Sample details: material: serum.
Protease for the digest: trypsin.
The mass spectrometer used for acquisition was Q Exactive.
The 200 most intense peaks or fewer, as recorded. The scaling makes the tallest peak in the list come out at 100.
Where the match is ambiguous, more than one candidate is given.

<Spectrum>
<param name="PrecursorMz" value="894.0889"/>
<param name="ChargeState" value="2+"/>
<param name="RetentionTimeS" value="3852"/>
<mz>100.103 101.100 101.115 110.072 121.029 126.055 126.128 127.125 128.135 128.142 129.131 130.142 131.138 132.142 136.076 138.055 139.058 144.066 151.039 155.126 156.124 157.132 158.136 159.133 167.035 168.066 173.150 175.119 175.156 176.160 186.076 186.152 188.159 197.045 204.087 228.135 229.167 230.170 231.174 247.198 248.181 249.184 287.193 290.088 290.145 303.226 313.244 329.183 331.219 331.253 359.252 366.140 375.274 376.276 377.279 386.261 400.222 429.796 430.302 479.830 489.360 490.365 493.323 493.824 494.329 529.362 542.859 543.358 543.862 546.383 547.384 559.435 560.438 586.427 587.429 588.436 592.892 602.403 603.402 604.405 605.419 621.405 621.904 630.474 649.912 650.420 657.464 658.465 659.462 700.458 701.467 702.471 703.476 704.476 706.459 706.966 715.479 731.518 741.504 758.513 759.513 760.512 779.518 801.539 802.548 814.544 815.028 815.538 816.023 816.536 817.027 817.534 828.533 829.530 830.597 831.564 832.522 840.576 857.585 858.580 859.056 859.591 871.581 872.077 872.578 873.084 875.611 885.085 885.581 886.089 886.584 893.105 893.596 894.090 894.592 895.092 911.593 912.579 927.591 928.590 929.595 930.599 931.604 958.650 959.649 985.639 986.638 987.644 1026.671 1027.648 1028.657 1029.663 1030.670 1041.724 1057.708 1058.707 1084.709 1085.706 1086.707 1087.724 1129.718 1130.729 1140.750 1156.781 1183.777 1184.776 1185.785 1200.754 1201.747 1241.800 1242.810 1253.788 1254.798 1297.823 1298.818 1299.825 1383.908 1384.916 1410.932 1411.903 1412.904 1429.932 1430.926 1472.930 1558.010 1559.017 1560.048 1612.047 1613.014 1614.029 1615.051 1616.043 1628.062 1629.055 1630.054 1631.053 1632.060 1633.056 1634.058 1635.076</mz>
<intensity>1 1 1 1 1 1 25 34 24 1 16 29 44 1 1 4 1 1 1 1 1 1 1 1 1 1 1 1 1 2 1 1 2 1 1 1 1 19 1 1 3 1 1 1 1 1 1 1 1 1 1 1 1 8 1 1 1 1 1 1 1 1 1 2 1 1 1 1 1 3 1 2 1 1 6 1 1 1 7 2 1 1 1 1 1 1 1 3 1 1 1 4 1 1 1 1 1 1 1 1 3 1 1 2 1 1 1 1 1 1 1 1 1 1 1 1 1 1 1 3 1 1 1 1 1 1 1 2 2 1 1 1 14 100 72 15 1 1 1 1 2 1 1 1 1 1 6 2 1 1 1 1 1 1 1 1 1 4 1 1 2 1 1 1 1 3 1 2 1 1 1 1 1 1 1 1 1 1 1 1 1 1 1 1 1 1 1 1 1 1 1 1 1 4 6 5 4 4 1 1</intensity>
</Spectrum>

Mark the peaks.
[(376.276, "y1 +K[+229.1629]"), (489.360, "y2 +L"), (546.383, "y3 +G"), (603.402, "y4 +G"), (702.471, "y5 +V"), (801.539, "y6 +V"), (929.595, "y7 +Q"), (1028.657, "y8 +V"), (1129.718, "y9 +T"), (1200.754, "y10 +A"), (587.429, "b1 +[+229.1629]-K[+229.1629]"), (658.465, "b2 +A"), (759.513, "b3 +T"), (858.580, "b4 +V"), (986.638, "b5 +Q"), (493.824, "b5^2"), (1085.706, "b6 +V"), (543.358, "b6^2"), (1184.776, "b7 +V"), (592.892, "b7^2"), (1241.800, "b8 +G"), (621.405, "b8^2"), (1298.818, "b9 +G"), (649.912, "b9^2"), (1411.903, "b10 +L"), (706.459, "b10^2"), (359.252, "y1-NH3"), (912.579, "y7-NH3"), (741.504, "b3-H2O"), (840.576, "b4-H2O"), (559.435, "a1"), (630.474, "a2"), (731.518, "a3"), (958.650, "a5"), (1057.708, "a6"), (1156.781, "a7"), (1383.908, "a10"), (885.085, "precursor-H2O^2"), (894.090, "precursor^2"), (228.135, "int. VQ"), (329.183, "int. TVQ"), (400.222, "int. ATVQ"), (230.170, "tag ion"), (126.128, "reporter ion"), (127.125, "reporter ion"), (128.135, "reporter ion"), (128.142, "reporter ion"), (129.131, "reporter ion"), (130.142, "reporter ion"), (131.138, "reporter ion"), (132.142, "reporter ion iso1"), (231.174, "tag ion iso1"), (377.279, "y1 iso1"), (490.365, "y2 iso1"), (494.329, "b5^2 iso1"), (543.862, "b6^2 iso1"), (547.384, "y3 iso1"), (560.438, "a1 iso1"), (588.436, "b1 iso1"), (604.405, "y4 iso1"), (621.904, "b8^2 iso1"), (659.462, "b2 iso1"), (703.476, "y5 iso1"), (704.476, "y5 iso2"), (706.966, "b10^2 iso1"), (760.512, "b3 iso1"), (802.548, "y6 iso1"), (859.591, "b4 iso1"), (885.581, "precursor-H2O^2 iso1"), (886.089, "precursor-H2O^2 iso2"), (886.584, "precursor-H2O^2 iso3"), (894.592, "precursor^2 iso1"), (895.092, "precursor^2 iso2"), (930.599, "y7 iso1"), (931.604, "y7 iso2"), (959.649, "a5 iso1"), (987.644, "b5 iso1"), (1029.663, "y8 iso1"), (1030.670, "y8 iso2"), (1058.707, "a6 iso1"), (1086.707, "b6 iso1"), (1130.729, "y9 iso1"), (1185.785, "b7 iso1"), (1242.810, "b8 iso1"), (1299.825, "b9 iso1"), (1384.916, "a10 iso1"), (1412.904, "b10 iso1")]

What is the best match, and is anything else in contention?
1. [+229.1629]-K[+229.1629]ATVQVVGGLK[+229.1629], 99%

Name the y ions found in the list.
y1, y2, y3, y4, y5, y6, y7, y8, y9 and y10.

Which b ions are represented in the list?
b1, b2, b3, b4, b5, b6, b7, b8, b9 and b10.

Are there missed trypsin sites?
Yes: after K1 (1 in all).